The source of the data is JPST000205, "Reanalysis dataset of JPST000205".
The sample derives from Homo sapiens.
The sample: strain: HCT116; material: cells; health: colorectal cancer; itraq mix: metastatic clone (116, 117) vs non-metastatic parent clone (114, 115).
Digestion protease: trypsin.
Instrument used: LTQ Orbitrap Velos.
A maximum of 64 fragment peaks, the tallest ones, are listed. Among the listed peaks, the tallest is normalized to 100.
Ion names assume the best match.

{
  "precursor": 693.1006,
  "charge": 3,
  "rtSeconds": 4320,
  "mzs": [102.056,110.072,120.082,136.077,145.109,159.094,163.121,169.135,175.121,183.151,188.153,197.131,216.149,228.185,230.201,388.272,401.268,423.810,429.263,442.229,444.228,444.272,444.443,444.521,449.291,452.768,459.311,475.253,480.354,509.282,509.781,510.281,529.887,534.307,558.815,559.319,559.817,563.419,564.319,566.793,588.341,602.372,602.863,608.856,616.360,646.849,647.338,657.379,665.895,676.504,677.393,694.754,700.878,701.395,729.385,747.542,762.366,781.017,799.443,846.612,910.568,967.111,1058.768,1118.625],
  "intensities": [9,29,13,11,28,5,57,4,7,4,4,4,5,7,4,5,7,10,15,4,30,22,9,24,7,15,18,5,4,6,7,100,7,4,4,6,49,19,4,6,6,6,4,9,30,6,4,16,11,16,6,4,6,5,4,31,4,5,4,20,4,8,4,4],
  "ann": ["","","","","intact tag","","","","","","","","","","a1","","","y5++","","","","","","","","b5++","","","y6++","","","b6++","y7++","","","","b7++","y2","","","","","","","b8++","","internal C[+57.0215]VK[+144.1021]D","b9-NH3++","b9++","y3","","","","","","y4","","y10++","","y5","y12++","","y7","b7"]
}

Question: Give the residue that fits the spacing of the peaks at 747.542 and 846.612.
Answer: With a residue mass of 99.068, valine (V) matches the gap of 99.070.

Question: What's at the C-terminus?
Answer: The residue is lysine (K).

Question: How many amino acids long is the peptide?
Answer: The peptide is 13 residues long.

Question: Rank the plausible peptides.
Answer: {"[+144.1021]-LC[+57.0215]VK[+144.1021]DDVIVALK[+144.1021]K[+144.1021]": 0.99}

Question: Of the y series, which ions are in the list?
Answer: y2, y3, y4, y5, y6, y7, y10 and y12.

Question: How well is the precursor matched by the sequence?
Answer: Against the calculated m/z of 693.1015, the error is -1.4 ppm.

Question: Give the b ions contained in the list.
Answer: b5, b6, b7, b8 and b9.